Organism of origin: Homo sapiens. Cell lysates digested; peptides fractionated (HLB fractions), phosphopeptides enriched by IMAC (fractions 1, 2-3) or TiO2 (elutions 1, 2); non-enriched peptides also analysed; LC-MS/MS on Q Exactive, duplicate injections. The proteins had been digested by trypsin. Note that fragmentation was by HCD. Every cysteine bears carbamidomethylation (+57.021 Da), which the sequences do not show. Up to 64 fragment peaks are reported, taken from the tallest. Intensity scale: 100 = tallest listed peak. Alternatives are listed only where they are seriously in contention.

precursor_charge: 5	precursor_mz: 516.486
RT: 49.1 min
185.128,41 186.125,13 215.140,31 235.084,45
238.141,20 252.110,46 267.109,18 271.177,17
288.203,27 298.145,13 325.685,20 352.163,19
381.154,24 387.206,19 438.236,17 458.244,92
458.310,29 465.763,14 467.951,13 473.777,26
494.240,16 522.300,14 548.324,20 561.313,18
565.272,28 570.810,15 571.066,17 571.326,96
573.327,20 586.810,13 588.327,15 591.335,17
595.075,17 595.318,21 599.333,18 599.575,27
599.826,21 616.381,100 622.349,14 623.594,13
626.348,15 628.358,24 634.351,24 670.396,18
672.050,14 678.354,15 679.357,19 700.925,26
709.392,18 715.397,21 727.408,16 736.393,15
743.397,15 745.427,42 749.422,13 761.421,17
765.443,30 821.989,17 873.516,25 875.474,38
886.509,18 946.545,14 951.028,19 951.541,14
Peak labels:
616.381 → y6
745.427 → y7
185.128 → b2
765.443 → y13++
458.310 → y4
565.272 → b5
288.203 → y2
700.925 → y12++
873.516 → y8
381.154 → int NHE
628.358 → y11-NH3++
634.351 → y16+++
548.324 → y14+++
951.028 → y16++
886.509 → y15++
591.335 → y15+++
821.989 → y14++
271.177 → a3
727.408 → y7-H2O
494.240 → int LNHE
678.354 → b6
672.050 → y17+++
Interpretation: ALNHEIEELEKRKDKETGGILR
Confidence: 99%
Next best: none close
Modified residues: none
Elemental formula: C110H188N34O37
Matched intensity: 38%
Backbone bonds with an ion: 12 of 21